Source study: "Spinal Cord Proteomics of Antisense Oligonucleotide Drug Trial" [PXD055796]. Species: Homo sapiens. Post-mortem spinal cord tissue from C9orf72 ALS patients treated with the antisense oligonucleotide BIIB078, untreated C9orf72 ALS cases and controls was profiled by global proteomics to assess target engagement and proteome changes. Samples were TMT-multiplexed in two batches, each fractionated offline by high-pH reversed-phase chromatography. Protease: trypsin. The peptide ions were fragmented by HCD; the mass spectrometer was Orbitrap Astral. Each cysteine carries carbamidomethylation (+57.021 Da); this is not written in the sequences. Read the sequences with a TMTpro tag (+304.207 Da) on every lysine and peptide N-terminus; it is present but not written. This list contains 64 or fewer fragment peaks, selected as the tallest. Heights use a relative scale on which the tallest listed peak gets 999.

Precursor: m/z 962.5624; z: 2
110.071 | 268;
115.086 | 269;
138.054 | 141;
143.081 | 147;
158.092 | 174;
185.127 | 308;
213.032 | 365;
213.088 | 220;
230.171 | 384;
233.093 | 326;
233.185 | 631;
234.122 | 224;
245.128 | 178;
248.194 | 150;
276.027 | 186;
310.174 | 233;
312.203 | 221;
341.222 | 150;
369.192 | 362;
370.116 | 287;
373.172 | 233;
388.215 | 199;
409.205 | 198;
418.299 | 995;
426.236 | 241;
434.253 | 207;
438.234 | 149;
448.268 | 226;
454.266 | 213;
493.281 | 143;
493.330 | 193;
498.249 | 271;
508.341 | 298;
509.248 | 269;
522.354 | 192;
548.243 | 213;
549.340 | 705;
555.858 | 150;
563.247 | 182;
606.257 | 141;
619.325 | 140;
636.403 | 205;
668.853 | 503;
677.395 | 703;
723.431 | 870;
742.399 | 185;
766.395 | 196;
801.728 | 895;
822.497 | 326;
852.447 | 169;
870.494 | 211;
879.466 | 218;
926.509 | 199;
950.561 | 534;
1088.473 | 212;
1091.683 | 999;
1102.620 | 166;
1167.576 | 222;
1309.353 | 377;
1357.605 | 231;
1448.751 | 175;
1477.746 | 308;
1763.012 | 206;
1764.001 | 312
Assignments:
  508.341 y2 +GK
  636.403 y3 +Q
  723.431 y4 +S
  822.497 y5 +V
  950.561 y6 +Q
  418.299 b1 +L
  549.340 b2 +M
  677.395 b3 +Q
  1102.620 b7
  426.236 int QPSL
Plausible peptides:
1) LMQPSLQVSQGK, 99%
Monoisotopic mass: 1923.1109 Da
Explained intensity: 26%
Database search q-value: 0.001
Source protein: Glutathione S-transferase LANCL1 (LANCL1, O43813)
Location: 228-239
Organism: Homo sapiens
Observed mass: 1923.110 Da
Order taken from the database: P4-L6, G11-K12